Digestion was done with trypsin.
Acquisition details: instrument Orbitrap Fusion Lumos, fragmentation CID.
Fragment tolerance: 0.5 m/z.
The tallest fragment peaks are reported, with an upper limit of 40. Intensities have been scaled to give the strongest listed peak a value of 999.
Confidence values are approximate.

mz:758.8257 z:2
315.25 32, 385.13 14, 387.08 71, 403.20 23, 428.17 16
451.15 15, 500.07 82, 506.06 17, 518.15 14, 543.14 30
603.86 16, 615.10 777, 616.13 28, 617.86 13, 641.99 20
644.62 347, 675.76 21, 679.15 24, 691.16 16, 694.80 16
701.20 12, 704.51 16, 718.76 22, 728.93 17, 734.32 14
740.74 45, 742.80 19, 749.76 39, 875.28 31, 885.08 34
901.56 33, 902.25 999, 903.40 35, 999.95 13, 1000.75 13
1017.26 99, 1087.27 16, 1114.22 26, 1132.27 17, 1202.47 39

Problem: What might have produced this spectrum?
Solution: IDRDDPNSSNC[Nethylmaleimide]R
How sure: high, 99%

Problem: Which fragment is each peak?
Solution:
902.25 y7
615.10 b5
644.62 y10++
1017.26 y8
500.07 b4
749.76 precursor-H2O++
903.40 y7 13C
616.13 b5 13C
691.16 y5